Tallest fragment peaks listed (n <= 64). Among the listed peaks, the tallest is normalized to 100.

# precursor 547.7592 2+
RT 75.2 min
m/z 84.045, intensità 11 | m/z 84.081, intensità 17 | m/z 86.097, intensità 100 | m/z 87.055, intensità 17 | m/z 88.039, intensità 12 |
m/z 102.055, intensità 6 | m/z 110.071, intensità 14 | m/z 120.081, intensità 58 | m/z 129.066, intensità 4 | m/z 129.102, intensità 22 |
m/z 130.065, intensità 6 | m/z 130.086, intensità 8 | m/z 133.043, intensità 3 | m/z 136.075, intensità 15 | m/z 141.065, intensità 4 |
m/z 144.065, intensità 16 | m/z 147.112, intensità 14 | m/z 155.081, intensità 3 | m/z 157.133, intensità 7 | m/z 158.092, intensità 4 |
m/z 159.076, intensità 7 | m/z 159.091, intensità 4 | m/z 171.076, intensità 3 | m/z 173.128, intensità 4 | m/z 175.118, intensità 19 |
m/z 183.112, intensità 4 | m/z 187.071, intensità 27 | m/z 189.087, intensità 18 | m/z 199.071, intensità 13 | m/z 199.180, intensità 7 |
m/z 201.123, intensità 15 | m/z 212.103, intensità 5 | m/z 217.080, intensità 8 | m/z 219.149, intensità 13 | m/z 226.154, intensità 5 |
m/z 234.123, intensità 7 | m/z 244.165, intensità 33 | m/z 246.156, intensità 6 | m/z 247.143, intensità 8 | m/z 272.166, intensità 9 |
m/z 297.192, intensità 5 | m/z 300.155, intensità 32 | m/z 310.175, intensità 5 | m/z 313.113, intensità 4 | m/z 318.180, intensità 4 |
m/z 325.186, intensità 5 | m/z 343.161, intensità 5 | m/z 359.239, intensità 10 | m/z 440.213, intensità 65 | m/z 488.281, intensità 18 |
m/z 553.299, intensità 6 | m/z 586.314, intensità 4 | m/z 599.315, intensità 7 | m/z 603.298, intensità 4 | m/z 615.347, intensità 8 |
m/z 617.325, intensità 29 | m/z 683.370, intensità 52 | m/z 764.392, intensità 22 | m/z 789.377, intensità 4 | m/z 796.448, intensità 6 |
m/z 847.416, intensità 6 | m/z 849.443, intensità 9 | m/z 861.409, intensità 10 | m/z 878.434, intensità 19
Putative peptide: DTNFEELAR
Confidence: 99%
Modifications: none | Molecular formula: C46H71N13O18 | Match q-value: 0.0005 | From protein: PSMC3 (MEDL_47177, A0A8S3TM25) | Protein's organism: Mytilus edulis | Observed mass: 1093.504 Da
Fragment ions:
m/z 84.045, intensità 11 = Imm-E-H2O | m/z 84.081, intensità 17 = ? | m/z 86.097, intensità 100 = Imm-L/I | m/z 87.055, intensità 17 = Imm-N | m/z 88.039, intensità 12 = a1 |
m/z 102.055, intensità 6 = Imm-E | m/z 110.071, intensità 14 = ? | m/z 120.081, intensità 58 = Imm-F | m/z 129.066, intensità 4 = ? | m/z 129.102, intensità 22 = ? |
m/z 130.065, intensità 6 = ? | m/z 130.086, intensità 8 = ? | m/z 133.043, intensità 3 = ? | m/z 136.075, intensità 15 = ? | m/z 141.065, intensità 4 = ? |
m/z 144.065, intensità 16 = ? | m/z 147.112, intensità 14 = ? | m/z 155.081, intensità 3 = ? | m/z 157.133, intensità 7 = ? | m/z 158.092, intensità 4 = y1-NH3 |
m/z 159.076, intensità 7 = ? | m/z 159.091, intensità 4 = ? | m/z 171.076, intensità 3 = ? | m/z 173.128, intensità 4 = ? | m/z 175.118, intensità 19 = y1 |
m/z 183.112, intensità 4 = ? | m/z 187.071, intensità 27 = ? | m/z 189.087, intensità 18 = a2 | m/z 199.071, intensità 13 = b2-H2O | m/z 199.180, intensità 7 = ? |
m/z 201.123, intensità 15 = ? | m/z 212.103, intensità 5 = ? | m/z 217.080, intensità 8 = b2 | m/z 219.149, intensità 13 = ? | m/z 226.154, intensità 5 = ? |
m/z 234.123, intensità 7 = ? | m/z 244.165, intensità 33 = ? | m/z 246.156, intensità 6 = y2 | m/z 247.143, intensità 8 = ? | m/z 272.166, intensità 9 = ? |
m/z 297.192, intensità 5 = ? | m/z 300.155, intensità 32 = ? | m/z 310.175, intensità 5 = ? | m/z 313.113, intensità 4 = b3-H2O | m/z 318.180, intensità 4 = ? |
m/z 325.186, intensità 5 = ? | m/z 343.161, intensità 5 = ? | m/z 359.239, intensità 10 = y3 | m/z 440.213, intensità 65 = ? | m/z 488.281, intensità 18 = y4 |
m/z 553.299, intensità 6 = ? | m/z 586.314, intensità 4 = ? | m/z 599.315, intensità 7 = y5-H2O | m/z 603.298, intensità 4 = ? | m/z 615.347, intensità 8 = ? |
m/z 617.325, intensità 29 = y5 | m/z 683.370, intensità 52 = ? | m/z 764.392, intensità 22 = y6 | m/z 789.377, intensità 4 = ? | m/z 796.448, intensità 6 = ? |
m/z 847.416, intensità 6 = ? | m/z 849.443, intensità 9 = ? | m/z 861.409, intensità 10 = y7-NH3 | m/z 878.434, intensità 19 = y7

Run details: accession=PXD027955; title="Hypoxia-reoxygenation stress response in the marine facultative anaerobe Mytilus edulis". The analysed material came from Mytilus edulis. Sample details: material: digestive gland mitochondria; extract: phosphoprotein enrichment; treatment: normoxic control. Digestion was done with trypsin. Analysis was carried out on Q Exactive.